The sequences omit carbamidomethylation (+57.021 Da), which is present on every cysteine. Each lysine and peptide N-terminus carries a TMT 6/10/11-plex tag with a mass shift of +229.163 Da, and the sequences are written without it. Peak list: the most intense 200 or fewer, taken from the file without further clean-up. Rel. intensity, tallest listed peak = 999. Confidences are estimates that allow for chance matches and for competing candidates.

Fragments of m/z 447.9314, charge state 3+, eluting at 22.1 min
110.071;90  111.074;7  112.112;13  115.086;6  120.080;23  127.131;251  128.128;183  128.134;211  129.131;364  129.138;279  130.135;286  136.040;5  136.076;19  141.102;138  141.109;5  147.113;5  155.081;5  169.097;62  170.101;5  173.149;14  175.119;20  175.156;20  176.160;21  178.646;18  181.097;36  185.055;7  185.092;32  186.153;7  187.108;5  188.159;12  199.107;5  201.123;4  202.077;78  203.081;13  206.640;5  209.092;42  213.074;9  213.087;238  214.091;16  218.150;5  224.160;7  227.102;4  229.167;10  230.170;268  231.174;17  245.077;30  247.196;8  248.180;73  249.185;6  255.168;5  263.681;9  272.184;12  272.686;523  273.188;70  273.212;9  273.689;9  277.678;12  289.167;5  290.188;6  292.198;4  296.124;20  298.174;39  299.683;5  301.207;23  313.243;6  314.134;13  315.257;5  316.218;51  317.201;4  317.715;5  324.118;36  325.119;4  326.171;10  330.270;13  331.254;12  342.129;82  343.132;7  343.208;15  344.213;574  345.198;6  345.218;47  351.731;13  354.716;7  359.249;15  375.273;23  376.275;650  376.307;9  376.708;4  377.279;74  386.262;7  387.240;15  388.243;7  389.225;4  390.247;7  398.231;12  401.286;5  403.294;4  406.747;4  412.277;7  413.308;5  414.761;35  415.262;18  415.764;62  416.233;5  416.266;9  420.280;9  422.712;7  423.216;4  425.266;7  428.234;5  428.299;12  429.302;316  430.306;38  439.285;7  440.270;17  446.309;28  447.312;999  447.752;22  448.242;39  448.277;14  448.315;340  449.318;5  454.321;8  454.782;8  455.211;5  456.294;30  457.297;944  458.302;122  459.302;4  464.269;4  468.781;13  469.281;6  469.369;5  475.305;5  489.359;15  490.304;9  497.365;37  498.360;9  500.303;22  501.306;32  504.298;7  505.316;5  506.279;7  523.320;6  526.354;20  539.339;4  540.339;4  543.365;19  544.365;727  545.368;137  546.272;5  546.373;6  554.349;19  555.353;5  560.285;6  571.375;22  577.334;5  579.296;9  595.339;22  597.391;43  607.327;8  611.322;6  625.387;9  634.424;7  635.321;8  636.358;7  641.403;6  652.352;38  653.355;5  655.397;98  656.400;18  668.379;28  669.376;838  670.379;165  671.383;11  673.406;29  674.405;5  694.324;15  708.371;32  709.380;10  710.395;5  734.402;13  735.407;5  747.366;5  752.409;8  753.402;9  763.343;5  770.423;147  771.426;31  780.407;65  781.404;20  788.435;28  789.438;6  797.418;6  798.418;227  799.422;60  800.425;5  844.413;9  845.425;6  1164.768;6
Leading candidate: NLPDEPAK
Chance of being right: 0.99
Not ruled out: none
Modified residues: only the fixed ones | Formula: C54[13C]8H102N12[15N]2O18 | Precursor mass error: +1.3 ppm | Intensity explained: 74% | Neutral mass: 1340.772 Da | Order taken from the database: none
Assignments:
457.297,b2
669.376,b4
544.365,y3
376.275,y1
344.213,b1
272.686,y3^2
129.131,tag reporter
429.302,a2
130.135,tag reporter
129.138,tag reporter
230.170,intact tag
127.131,tag reporter
213.087,internal-PD
798.418,b5
128.134,tag reporter
128.128,tag reporter
670.379,b4 13C
770.423,y5-H2O
141.102,internal-PA-CO
545.368,y3 13C
458.302,b2 13C
655.397,y4-H2O
342.129,internal-PDE
377.279,y1 13C
273.188,y3^2 13C
780.407,b5-H2O
169.097,internal-PA
799.422,b5 13C
316.218,a1
345.218,b1 13C
209.092,internal-EP-H2O
430.306,a2 13C
652.352,b4-NH3
324.118,internal-PDE-H2O
185.092,internal-PD-CO
771.426,y5-H2O 13C
245.077,internal-DE
673.406,y4
788.435,y5
781.404,b5-H2O 13C
526.354,a3
554.349,b3
656.400,y4-H2O 13C
231.174,intact tag 13C
440.270,b2-NH3
214.091,internal-PD 13C
359.249,y1-NH3
671.383,b4 13C2
326.171,internal-LPD
273.689,y3^2 13C2
224.160,y2^2
439.285,b2-H2O
343.132,internal-PDE 13C
546.373,y3 13C2
789.438,y5 13C
653.355,b4-NH3 13C
674.405,y4 13C
455.211,internal-LPDE
800.425,b5 13C2
555.353,b3 13C
199.107,internal-EP-CO
170.101,internal-PA 13C
325.119,internal-PDE-H2O 13C
459.302,b2 13C2
227.102,internal-EP

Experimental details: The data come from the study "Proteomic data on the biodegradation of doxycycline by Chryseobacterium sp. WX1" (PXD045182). The origin of the sample is Chryseobacterium sp. P567. Sample details: strain: WX1; material: cells; time: 24 h; medium: doxycycline degradation medium. Peptides were generated by digestion with trypsin. Spectra from Orbitrap Exploris 480, fragmentation method HCD.